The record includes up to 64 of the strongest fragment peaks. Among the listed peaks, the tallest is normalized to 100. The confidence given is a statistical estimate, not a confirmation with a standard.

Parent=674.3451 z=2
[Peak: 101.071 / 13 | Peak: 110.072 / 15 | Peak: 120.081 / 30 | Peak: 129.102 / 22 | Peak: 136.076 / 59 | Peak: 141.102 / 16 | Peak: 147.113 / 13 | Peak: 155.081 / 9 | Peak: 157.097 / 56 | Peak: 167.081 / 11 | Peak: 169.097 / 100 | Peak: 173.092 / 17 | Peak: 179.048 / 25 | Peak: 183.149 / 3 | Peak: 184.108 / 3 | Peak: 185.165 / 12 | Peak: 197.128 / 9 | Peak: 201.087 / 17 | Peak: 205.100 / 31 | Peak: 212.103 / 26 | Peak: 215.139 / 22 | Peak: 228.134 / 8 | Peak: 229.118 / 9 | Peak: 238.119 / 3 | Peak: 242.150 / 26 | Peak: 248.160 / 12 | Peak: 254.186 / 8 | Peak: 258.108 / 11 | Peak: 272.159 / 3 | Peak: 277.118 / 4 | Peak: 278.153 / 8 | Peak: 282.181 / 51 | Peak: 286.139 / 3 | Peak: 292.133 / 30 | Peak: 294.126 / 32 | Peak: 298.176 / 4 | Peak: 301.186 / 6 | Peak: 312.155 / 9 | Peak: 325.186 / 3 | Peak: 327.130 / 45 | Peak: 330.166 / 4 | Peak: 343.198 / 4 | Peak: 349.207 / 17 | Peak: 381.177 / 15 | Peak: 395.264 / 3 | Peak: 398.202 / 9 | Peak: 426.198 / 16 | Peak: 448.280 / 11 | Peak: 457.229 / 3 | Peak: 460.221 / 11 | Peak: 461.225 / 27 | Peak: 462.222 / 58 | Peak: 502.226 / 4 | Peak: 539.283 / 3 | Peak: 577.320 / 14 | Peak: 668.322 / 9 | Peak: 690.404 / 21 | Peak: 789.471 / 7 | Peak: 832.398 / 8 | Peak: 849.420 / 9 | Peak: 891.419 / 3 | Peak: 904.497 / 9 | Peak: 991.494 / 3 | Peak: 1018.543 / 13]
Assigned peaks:
  147.113 y1 +K
  248.160 y2 +T
  349.207 y3 +T
  448.280 y4 +V
  577.320 y5 +E
  690.404 y6 +L
  789.471 y7 +V
  904.497 y8 +D
  1018.543 y9 +N
  129.102 y1-18
  205.100 a2
Candidate: TMPNDVLEVTTK
Est. probability: 90%
Could also be: none close
Mods: none
Molecular formula: C57H98N14O21S
Calculated monoisotopic mass: 1346.6752 Da
Bonds covered: 9 of 11
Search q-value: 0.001
From protein: ATP-dependent RNA helicase eIF4A (TIF1, P10081)
Residues: 203-214
Neutral mass: 1346.676 Da
Order taken from the database: T1-P3

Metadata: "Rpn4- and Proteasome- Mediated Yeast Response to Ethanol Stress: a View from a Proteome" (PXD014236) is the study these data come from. Sample from Saccharomyces cerevisiae. Cleavage enzyme: trypsin. Data were collected on Q Exactive HF.